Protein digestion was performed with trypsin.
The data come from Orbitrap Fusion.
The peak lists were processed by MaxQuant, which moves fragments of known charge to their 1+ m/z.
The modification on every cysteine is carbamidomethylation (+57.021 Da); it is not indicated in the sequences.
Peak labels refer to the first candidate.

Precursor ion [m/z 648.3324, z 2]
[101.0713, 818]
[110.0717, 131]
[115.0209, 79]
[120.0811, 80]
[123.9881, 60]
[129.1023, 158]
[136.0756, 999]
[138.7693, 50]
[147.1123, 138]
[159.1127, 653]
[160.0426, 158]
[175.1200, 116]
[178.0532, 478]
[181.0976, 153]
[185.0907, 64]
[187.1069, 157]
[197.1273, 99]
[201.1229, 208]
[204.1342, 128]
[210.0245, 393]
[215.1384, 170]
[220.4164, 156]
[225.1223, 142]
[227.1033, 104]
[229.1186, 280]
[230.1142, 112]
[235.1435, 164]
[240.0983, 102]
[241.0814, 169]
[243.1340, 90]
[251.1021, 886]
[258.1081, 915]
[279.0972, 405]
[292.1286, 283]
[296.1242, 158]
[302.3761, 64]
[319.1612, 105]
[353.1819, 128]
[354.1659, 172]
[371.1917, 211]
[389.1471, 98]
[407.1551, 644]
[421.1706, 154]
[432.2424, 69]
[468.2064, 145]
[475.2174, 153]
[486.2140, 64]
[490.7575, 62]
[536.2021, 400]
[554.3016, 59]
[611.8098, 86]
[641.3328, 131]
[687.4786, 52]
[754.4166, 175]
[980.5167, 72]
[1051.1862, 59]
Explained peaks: b2 229.1186 | a2 201.1229 | y6 754.4166 | imm(H) 110.0717 | y5 641.3328 | y1 175.1200 | y8 980.5167 | y8++ 490.7575 | y4 554.3016
Ranking: {"LDSPELSLHER": 0.90}
Mods: none
Molecular formula: C55H90N16O20
Error: -1.1 ppm
Explained intensity: 10%
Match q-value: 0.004
Precursor neutral mass: 1294.650 Da